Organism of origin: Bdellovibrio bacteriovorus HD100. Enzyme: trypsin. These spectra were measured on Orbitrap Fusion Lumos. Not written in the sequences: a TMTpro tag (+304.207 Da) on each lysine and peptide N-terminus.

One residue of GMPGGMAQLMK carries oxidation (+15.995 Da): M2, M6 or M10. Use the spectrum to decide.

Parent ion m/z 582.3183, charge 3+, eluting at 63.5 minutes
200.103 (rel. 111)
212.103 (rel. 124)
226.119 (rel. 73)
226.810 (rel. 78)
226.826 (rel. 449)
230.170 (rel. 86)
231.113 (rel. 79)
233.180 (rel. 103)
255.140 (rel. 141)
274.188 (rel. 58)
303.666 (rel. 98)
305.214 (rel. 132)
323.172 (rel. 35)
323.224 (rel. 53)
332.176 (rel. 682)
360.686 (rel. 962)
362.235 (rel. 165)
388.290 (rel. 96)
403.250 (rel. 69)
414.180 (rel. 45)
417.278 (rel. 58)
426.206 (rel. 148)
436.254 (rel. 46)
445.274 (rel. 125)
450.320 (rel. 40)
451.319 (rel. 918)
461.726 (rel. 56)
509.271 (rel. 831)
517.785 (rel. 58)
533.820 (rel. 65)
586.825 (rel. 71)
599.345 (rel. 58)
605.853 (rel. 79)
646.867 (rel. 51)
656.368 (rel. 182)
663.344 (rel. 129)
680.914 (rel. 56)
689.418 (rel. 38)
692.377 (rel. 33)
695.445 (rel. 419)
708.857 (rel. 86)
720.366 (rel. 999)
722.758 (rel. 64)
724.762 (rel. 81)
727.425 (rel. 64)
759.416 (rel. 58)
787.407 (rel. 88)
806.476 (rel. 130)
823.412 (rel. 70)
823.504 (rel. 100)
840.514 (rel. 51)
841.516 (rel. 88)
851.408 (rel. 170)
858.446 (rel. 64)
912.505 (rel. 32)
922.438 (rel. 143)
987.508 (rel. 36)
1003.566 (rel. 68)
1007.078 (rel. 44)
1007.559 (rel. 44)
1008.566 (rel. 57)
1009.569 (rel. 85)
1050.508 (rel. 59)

Assigned site M2: GM(+15.99)PGGMAQLMK. Looking at b2 at 509.271, b4 at 663.344 and b5 at 720.366, the match is with M2, not with M6. A modification at M2 accounts for b2 at 509.271, y3 at 695.445 and b5 at 720.366, whereas one at M10 does not.

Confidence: 0.99
Matched peaks: int. AQ at 200.103, int. PGG at 212.103, intact tag at 305.214, b1 at 362.235, int. PGGMA at 414.180, b2-CH4SO at 445.274, y1 at 451.319, b2 at 509.271, b4-CH4SO at 599.345, b5-CH4SO at 656.368, b4 at 663.344, y3 at 695.445, b5 at 720.366, b6-CH4SO at 787.407, y4-NH3 at 806.476, a6 at 823.412, y4 at 823.504, b6 at 851.408, b7-CH4SO at 858.446, b7 at 922.438, b8 at 1050.508